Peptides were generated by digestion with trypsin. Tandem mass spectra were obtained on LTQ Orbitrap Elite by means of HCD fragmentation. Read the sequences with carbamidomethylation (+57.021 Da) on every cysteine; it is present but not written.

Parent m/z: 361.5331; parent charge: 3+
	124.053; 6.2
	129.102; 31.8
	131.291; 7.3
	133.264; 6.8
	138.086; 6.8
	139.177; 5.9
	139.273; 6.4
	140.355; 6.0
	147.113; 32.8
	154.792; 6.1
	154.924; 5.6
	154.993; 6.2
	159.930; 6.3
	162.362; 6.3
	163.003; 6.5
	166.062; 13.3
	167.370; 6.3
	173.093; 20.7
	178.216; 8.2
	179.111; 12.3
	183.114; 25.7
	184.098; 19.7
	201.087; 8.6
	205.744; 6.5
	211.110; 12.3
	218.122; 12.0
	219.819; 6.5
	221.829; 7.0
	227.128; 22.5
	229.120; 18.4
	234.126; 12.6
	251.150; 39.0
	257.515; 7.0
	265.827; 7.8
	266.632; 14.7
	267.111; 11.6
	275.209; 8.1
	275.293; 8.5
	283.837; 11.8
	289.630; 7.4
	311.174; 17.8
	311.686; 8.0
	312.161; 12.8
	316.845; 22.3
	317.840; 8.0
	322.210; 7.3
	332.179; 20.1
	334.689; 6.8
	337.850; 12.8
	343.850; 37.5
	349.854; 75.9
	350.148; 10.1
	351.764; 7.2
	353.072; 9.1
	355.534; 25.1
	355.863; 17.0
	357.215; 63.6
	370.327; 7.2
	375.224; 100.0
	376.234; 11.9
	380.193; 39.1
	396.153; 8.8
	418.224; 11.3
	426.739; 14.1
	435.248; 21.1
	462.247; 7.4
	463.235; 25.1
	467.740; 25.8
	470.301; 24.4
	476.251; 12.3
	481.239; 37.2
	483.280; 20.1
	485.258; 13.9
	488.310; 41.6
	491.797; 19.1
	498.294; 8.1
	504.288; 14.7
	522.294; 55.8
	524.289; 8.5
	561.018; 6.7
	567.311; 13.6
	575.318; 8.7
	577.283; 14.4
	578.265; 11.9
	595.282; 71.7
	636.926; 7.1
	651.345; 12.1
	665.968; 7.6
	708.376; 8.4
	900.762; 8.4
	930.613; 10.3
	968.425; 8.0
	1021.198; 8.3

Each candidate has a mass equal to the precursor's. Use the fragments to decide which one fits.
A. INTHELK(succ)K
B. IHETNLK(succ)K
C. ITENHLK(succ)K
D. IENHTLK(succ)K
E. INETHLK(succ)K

The answer is B. Matching the b and y ions to the spectrum gives 6 for A, 9 for B, 6 for C, 6 for D and 6 for E.

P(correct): 0.98
Fragment annotation: 375.224 (y2); 595.282 (b5); 357.215 (y2-H2O); 488.310 (y3); 380.193 (b3); 251.150 (b2); 481.239 (b4); 147.113 (y1); 129.102 (y1-H2O); 463.235 (b4-H2O); 355.534 (prec-H2O 3+); 470.301 (y3-H2O); 355.863 (prec-NH3 3+); 577.283 (b5-H2O); 485.258 (y7 2+); 476.251 (y7-H2O 2+); 578.265 (b5-NH3); 708.376 (b6); 289.630 (b5-NH3 2+)